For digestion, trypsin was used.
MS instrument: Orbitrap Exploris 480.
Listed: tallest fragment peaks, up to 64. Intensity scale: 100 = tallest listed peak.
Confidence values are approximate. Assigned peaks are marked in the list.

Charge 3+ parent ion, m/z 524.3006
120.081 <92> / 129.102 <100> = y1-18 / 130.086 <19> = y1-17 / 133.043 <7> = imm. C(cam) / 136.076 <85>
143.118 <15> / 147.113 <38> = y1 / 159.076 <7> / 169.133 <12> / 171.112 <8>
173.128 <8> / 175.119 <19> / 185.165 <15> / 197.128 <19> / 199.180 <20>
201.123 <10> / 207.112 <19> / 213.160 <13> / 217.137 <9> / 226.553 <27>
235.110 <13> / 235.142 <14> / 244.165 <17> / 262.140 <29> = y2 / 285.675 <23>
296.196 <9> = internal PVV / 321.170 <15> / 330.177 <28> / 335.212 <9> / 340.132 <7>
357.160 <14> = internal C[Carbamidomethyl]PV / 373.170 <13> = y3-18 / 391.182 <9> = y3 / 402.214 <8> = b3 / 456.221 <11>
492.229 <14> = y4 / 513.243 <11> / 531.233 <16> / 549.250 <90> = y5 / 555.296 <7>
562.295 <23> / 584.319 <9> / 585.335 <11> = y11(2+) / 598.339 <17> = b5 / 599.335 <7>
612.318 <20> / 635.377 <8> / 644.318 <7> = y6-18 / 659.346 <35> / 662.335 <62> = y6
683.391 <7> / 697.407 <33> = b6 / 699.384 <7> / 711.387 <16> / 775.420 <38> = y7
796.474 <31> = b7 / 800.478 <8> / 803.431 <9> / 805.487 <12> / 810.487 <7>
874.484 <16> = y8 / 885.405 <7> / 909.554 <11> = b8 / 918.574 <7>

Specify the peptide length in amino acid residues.
Residue count: 14.

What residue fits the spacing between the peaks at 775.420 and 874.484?
A residue mass of 99.068, that of valine (V), matches the observed gap of 99.064.

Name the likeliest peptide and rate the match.
IKC[Carbamidomethyl]PVVVLIGTEDK (confidence 0.99)

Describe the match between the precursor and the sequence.
With a calculated m/z of 524.3006, the error comes to 0.0 ppm.